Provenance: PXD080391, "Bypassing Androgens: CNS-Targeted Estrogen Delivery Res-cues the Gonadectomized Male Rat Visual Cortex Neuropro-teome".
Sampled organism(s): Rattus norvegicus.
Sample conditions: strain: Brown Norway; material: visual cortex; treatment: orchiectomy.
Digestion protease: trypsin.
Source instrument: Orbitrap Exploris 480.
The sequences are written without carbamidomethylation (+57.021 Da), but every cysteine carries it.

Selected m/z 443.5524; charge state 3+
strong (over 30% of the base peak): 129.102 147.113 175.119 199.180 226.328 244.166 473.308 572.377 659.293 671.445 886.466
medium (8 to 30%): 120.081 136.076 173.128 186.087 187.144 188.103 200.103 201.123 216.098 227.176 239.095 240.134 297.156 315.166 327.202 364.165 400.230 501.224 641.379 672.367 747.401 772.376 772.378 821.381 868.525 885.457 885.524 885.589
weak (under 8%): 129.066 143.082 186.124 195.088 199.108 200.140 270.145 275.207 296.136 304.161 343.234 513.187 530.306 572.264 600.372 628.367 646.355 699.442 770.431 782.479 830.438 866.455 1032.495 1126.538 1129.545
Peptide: AQPSDSAPEKGNK
Est. probability: 0.90
Elemental formula: C54H89N17O22
Theoretical neutral mass: 1327.6368 Da
Precursor error: -1.1 ppm
Intensity explained: 17%
Cleavages seen: 5 of 12
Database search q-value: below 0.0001
Species: Rattus norvegicus
Interpreted peaks: {"y1-H2O": 129.102, "y1": 147.113, "b3": 297.156, "y6": 672.367, "b2": 200.103, "y11": 1129.545, "y10": 1032.495, "y8": 830.438}
Likely co-fragmented peptide: IISAHGCK/2 at m/z 443.23, with b2 227.176, y3 364.165, y4 501.224, y5 572.264, y6 659.293, y7 772.378